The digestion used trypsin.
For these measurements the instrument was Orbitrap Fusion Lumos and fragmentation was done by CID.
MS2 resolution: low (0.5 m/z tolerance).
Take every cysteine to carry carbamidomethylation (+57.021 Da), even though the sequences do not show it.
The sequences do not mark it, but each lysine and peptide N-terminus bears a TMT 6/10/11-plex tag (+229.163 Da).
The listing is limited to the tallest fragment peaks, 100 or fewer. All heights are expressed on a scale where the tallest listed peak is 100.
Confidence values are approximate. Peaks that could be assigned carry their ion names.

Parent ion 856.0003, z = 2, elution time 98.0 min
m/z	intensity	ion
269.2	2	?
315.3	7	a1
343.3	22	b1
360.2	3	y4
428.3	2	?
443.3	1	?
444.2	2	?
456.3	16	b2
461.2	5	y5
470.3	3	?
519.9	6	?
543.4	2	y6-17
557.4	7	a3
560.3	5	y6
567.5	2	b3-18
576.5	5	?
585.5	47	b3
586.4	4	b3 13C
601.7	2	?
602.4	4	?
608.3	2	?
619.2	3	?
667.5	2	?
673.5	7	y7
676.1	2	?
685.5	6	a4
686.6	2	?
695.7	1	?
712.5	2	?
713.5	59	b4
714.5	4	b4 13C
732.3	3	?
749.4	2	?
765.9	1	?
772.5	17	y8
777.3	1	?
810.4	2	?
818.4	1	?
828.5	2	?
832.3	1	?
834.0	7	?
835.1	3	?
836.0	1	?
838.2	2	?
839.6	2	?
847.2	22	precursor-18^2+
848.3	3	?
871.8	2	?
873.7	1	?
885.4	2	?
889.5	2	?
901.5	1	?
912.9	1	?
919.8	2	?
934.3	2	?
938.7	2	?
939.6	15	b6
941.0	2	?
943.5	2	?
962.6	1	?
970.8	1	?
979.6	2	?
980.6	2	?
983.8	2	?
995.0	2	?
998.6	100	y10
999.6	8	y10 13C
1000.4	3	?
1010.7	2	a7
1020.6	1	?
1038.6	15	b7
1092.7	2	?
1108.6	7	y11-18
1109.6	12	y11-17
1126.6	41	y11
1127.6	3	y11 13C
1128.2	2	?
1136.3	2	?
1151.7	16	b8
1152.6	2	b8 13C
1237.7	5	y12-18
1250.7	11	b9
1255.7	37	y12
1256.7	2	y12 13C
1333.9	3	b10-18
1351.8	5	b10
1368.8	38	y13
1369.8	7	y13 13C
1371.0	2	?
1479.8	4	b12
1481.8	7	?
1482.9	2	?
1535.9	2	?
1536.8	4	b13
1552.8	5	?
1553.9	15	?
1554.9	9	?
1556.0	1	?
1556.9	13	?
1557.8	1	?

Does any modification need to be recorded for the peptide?
No reportable modification.

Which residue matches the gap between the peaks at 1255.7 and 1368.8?
The gap equals 113.1 and corresponds to leucine or isoleucine (L/I), which has a residue mass of 113.1.

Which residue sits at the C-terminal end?
Arginine (R).

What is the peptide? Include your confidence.
- LLEQPEVLVTGAGR - 0.99

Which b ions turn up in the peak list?
b1, b2, b3, b4, b6, b7, b8, b9, b10, b12 and b13.

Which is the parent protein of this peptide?
Rab3 GTPase-activating protein catalytic subunit (RAB3GAP1, Q15042), residues 874 to 887.